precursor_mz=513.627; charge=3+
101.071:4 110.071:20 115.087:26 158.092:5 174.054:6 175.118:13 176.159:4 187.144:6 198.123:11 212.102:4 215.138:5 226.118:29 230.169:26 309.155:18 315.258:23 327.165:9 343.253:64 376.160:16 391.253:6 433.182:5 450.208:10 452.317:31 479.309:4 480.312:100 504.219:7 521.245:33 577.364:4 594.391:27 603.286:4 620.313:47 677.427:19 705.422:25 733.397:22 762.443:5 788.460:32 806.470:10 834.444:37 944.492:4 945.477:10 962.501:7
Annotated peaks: 175.118 [y1]; 450.208 [y3]; 521.245 [y4]; 620.313 [y5]; 733.397 [y6]; 834.444 [y7]; 962.501 [y8]; 343.253 [b1]; 480.312 [b2]; 577.364 [b3]; 705.422 [b4]; 806.470 [b5]; 158.092 [y1-NH3]; 376.160 [y2-NH3]; 433.182 [y3-NH3]; 504.219 [y4-NH3]; 603.286 [y5-NH3]; 944.492 [y8-H2O]; 945.477 [y8-NH3]; 788.460 [b5-H2O]; 315.258 [a1]; 452.317 [a2]; 677.427 [a4]; 187.144 [internal-TI-CO]; 198.123 [internal-PQ-CO]; 215.138 [internal-TI]; 226.118 [internal-PQ]; 309.155 [internal-PQT-H2O]; 327.165 [internal-PQT]; 101.071 [immonium Q]; 110.071 [immonium H]; 230.169 [tag ion]
Rank 1: (tmt)-IHPQTIVAGW(diox)R
Match probability: 0.90
Could also be: none
Mods: a TMT 6/10/11-plex tag on the N-terminus and dioxidation on W10 | Monoisotopic mass: 1537.8568 Da | Explained intensity: 89% | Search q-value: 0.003 | Precursor neutral mass: 1537.859 Da | Order not shown by the fragments: G9-W10

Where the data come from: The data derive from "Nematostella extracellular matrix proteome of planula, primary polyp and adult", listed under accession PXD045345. The material is from Nematostella vectensis. The sample: material: decellularized mesoglea (extracellular matrix). The digest was prepared with trypsin. Instrument for these spectra: Q Exactive.